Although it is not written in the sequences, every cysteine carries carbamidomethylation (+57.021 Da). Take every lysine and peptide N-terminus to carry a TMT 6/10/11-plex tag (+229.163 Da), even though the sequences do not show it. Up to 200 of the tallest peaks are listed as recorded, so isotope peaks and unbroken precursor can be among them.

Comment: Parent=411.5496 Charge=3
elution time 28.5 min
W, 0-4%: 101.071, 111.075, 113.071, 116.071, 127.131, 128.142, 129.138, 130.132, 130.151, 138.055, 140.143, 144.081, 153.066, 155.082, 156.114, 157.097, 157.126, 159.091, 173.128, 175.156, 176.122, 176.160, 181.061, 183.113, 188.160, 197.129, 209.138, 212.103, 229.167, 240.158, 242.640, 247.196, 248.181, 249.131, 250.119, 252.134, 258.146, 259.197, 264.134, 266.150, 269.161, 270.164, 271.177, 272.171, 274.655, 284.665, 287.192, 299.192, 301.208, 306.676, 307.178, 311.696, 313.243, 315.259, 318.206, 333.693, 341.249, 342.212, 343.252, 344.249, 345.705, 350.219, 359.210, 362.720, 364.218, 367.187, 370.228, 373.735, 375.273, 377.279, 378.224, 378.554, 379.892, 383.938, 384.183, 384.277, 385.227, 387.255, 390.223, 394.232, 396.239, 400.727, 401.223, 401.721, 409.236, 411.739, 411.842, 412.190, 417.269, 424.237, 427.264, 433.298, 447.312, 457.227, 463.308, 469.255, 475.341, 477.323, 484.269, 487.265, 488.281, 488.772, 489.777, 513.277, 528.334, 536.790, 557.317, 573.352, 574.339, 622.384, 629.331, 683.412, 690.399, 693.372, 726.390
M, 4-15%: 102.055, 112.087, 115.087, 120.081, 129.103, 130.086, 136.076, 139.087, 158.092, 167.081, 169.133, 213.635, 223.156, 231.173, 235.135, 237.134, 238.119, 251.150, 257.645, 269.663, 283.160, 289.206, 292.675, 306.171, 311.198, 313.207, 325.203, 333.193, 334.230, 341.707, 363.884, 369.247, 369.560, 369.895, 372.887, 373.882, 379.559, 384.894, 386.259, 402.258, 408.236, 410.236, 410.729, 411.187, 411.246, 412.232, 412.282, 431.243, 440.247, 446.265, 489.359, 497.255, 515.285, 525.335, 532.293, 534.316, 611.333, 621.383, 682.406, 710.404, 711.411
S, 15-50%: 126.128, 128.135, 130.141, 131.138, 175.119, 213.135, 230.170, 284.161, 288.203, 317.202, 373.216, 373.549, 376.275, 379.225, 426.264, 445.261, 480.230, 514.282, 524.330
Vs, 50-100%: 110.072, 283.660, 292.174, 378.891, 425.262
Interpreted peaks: 101.07: imm. Q; 110.07: imm. H; 111.08: imm. H isotope; 112.09: imm. R-NH3; 126.13: reporter ion; 127.13: reporter ion; 128.14: reporter ion; 128.14: reporter ion; 129.14: reporter ion; 130.13: reporter ion; 130.14: reporter ion; 131.14: reporter ion; 158.09: y1-NH3; 169.13: PV-CO internal; 175.12: y1; 176.12: y1 isotope; 197.13: PV internal; 209.14: VH-CO internal; 213.14: y3 2+; 213.64: y3 2+ isotope; 223.16: HL-CO internal; 230.17: tag ion; 231.17: tag ion isotope; 237.13: VH internal; 251.15: HL internal; 271.18: y2-NH3; 288.20: y2; 289.21: y2 isotope; 311.20: y5 2+; 317.20: b1; 318.21: b1 isotope; 345.71: y6-H3PO4 2+; 350.22: VHL internal; 378.89: prec-H3PO4 3+; 379.23: prec-H3PO4 3+ isotope; 379.56: prec-H3PO4 3+ 2nd isotope; 379.89: prec-H3PO4 3+ 3rd isotope; 408.24: y3-NH3; 409.24: y3-NH3 isotope; 417.27: a2; 424.24: b6-H3PO4 2+; 425.26: y3; 426.26: y3 isotope; 427.26: y3 2nd isotope; 445.26: b2; 446.27: b2 isotope; 514.28: b3-H3PO4; 515.29: b3-H3PO4 isotope; 524.33: y4; 525.34: y4 isotope; 611.33: b4-H3PO4; 621.38: y5; 622.38: y5 isotope; 690.40: y6-H3PO4; 710.40: b5-H3PO4; 711.41: b5-H3PO4 isotope
Matches: {"SQS(ph)PVHLR": 0.99}
Mods: phosphorylation on S3
Calculated monoisotopic mass: 1231.6277 Da
Error: -0.6 ppm
Bond coverage: 7 of 7
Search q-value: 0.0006
Protein match: Msx2-interacting protein (Spen, Q62504)
Protein's organism: Mus musculus
Neutral mass: 1231.627 Da
Order taken from the database: none

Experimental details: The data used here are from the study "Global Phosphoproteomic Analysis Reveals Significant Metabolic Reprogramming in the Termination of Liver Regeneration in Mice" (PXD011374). Organism: Mus musculus. Conditions of this sample: material: liver; extract: phosphopeptides (IMAC enrichment). Enzyme used for proteolysis: trypsin. The spectra come from Q Exactive Plus, and fragmentation was by HCD.